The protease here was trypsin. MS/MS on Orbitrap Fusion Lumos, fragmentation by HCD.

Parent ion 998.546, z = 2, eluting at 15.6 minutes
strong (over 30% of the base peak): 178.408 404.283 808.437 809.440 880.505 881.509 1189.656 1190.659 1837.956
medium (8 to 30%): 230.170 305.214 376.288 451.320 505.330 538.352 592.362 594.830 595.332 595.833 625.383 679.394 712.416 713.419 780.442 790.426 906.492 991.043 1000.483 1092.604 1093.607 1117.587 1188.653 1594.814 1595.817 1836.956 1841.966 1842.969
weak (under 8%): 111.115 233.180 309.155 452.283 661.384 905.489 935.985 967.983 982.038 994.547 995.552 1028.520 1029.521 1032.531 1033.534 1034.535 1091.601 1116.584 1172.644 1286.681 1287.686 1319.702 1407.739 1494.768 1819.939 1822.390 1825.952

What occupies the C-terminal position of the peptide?
K, lysine.

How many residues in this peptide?
Peptide length = 14 residues.

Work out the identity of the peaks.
{"451.320": "y1", "538.352": "y2", "625.383": "y3", "712.416": "y4", "880.505": "y6", "994.547": "y7", "1091.601": "y8", "1188.653": "y9", "594.830": "y9^2", "404.283": "b1", "505.330": "b2", "592.362": "b3", "679.394": "b4", "808.437": "b5", "905.489": "b6", "1116.584": "b8", "661.384": "b4-H2O", "790.426": "b5-H2O", "376.288": "a1", "780.442": "a5", "309.155": "int. PPN", "305.214": "whole tag"}

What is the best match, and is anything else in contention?
[TMTpro]-VTSSEPPNPASSSK[TMTpro] (0.99)

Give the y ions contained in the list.
y1, y2, y3, y4, y6, y7, y8 and y9.